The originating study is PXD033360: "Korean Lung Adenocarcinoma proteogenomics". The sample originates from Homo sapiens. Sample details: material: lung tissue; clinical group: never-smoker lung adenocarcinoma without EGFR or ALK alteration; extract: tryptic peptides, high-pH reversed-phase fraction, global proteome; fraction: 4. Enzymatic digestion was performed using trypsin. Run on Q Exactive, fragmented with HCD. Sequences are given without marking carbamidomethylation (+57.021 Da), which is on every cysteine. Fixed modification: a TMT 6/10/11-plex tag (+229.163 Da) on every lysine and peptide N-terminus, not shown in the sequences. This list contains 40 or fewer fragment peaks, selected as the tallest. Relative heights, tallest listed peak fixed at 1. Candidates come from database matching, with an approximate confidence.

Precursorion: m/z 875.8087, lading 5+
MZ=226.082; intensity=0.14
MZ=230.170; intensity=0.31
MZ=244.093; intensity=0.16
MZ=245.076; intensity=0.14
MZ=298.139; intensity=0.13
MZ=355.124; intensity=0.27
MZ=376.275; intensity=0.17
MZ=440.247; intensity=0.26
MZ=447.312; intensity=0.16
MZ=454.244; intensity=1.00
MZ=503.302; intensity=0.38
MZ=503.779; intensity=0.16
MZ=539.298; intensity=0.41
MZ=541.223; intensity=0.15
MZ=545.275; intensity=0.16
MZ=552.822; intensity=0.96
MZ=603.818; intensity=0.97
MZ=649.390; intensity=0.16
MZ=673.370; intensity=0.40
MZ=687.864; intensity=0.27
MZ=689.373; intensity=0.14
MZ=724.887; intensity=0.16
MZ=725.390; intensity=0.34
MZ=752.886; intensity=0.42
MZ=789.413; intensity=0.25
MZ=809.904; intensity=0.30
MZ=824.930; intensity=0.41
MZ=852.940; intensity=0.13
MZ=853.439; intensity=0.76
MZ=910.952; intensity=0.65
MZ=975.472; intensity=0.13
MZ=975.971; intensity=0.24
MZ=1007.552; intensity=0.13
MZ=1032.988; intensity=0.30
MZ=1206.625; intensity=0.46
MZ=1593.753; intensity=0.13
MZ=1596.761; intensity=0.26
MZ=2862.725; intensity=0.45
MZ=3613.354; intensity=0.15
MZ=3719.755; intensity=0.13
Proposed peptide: TAM[Oxidation]STPHVAEPAENEQDEQDEN[Deamidated]GAEASADLRADAMAK (likely, 80%)
Measured neutral mass: 4374.007 Da
Ions assigned: 552.822 = y8^2+, 853.439 = y15^2+, 910.952 = y16^2+, 1206.625 = b10-64, 824.930 = y14^2+, 673.370 = b5-64, 230.170 = intact tag, 1032.988 = y18^2+, 789.413 = y13^2+, 975.971 = y17^2+ isotope, 376.275 = y1, 244.093 = internal-N[Deamidated]GA, 447.312 = y2, 649.390 = y4, 724.887 = y12^2+, 541.223 = internal-PAENE, 689.373 = y11^2+, 975.472 = y17^2+, 298.139 = internal-AEP